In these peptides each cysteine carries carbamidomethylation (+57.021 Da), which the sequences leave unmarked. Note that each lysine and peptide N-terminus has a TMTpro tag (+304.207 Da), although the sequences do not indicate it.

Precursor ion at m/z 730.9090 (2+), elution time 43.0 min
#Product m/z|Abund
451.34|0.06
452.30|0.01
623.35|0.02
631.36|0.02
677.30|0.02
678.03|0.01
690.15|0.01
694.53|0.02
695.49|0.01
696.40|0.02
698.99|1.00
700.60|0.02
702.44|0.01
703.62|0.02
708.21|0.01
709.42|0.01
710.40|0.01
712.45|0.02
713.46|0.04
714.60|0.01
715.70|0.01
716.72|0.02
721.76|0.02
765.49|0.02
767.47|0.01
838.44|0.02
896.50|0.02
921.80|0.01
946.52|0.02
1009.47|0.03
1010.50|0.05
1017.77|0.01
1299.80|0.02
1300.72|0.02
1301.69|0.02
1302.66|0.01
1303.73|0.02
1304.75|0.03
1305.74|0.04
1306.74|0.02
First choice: M[Oxidation]LMAAGDK (90%)
Chemical formula: C50[13C]14H111N11[15N]4O18S2
Calculated mass: 1459.8024 Da
Share of listed intensity explained: 13%
Backbone bonds with an ion: 5 of 7
Source protein: Parvalbumin alpha (PVALB, P20472)
Protein's organism: Homo sapiens
Residues the ladder does not order: L2-M3, G6-D7
Peak assignments: 451.34 is y1 | 623.35 is y3 | 694.53 is y4 | 1009.47 is y7 | 696.40 is b3 | 767.47 is b4 | 1010.50 is b7 | 695.49 is y4 M+1

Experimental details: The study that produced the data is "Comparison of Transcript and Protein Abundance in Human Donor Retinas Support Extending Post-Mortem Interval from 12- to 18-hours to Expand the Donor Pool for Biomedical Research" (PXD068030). The sample analysed here came from Homo sapiens. Recorded for this sample: material: retina (macular punch inferior to fovea); mixed in multiplex: post-mortem interval 12 h and 18 h, 7 donors; fraction: high pH fraction 29% acetonitrile. Digest: trypsin. Instrument and fragmentation method: Orbitrap Eclipse, CID. Fragment m/z values are accurate only to about 0.5.